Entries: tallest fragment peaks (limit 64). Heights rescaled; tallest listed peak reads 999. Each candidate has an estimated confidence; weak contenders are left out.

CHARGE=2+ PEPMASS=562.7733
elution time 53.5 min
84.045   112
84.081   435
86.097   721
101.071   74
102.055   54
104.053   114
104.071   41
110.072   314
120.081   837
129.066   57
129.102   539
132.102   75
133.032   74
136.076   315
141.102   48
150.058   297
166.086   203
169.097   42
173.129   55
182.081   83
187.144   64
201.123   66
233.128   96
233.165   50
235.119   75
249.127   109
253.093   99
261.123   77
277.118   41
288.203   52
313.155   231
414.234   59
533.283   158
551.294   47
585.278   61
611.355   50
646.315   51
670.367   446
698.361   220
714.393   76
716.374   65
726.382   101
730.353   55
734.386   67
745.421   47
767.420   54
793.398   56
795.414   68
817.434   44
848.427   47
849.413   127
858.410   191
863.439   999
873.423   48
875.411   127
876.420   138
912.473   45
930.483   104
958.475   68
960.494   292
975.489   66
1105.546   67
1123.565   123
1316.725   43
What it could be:
1. AGFDERVTVM 99%
Mods: none
Molecular formula: C48H77N13O16S
Precursor error: -1.0 ppm
Share of listed intensity explained: 24%
Bonds covered: 5 of 9
Species: Homo sapiens
Observed mass: 1123.532 Da
Order not shown by the fragments: A1-G2, E5-T8
Peak annotations: y1 (150.058), y2 (249.127), y6 (734.386), y7 (849.413), b2 (129.066), b8 (876.420), b9 (975.489), y6-H2O (716.374), b8-H2O (858.410), a2 (101.071), a8 (848.427), immonium E-H2O (84.045), immonium E (102.055), immonium M (104.053), immonium F (120.081)

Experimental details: The study's record names Homo sapiens and Human immunodeficiency virus 1. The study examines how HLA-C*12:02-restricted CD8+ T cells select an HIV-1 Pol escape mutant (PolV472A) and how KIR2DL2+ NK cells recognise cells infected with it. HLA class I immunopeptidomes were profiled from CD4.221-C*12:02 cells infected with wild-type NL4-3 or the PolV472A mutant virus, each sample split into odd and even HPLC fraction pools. Sample conditions: strain: CD4.221-C*12:02; material: B lymphoblastoid cells; treatment: HIV-1 NL4-3 PolV472A infection; genotype: virus Pol V472A mutant; time: 3 days post infection; extract: HLA class I peptides (W6/32 immunoprecipitation); fraction: even fraction pool. Was there a digestion step? No, the peptides were measured without protease treatment. Instrument for these spectra: Q Exactive HF.